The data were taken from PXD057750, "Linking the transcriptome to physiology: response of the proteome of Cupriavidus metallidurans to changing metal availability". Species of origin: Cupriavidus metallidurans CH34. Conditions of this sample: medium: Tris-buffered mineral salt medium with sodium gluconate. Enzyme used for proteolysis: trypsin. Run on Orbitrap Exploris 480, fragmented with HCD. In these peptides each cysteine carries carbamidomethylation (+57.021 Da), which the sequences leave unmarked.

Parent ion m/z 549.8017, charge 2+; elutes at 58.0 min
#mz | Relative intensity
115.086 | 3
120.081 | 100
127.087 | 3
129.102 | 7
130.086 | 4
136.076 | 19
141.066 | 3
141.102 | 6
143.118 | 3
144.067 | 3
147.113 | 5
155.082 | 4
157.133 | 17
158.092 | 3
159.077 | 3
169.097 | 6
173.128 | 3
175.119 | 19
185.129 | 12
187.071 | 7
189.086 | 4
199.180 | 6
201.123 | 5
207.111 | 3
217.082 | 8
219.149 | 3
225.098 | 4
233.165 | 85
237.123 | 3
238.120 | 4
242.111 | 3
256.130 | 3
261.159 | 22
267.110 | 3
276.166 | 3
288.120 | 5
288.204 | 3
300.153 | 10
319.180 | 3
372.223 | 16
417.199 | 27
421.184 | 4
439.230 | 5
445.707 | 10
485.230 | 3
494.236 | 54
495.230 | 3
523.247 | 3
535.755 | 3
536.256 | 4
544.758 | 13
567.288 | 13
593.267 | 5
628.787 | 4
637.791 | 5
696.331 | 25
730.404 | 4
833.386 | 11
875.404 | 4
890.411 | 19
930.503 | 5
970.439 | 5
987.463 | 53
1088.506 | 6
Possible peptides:
1. APSIMQVPGAK [0.90]
Modifications: none | Molecular formula: C48H83N13O14S | Theoretical neutral mass: 1097.5903 Da | Bond coverage: 5 of 10 | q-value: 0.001 | Source protein: Aminotransferase, PLP-dependent (Rmet_4201, Q1LFK8) | Residues: 223-233 | Protein's organism: Cupriavidus metallidurans
Marked peaks: 147.113 = y1, 372.223 = y4, 730.404 = y7, 930.503 = y9, 169.097 = b2, 256.130 = b3, 129.102 = y1-H2O, 130.086 = y1-NH3, 201.123 = y2-NH3, 238.120 = b3-H2O, 141.102 = a2
Another precursor seems to contribute: FIIADTPGHEQYTR, 3+, precursor 549.94. Ions: 175.119 = y1, 261.159 = b2, 276.166 = y2, 439.230 = y3, 567.288 = y4, 696.331 = y5, 833.386 = y6, 890.411 = y7, 987.463 = y8, 1088.506 = y9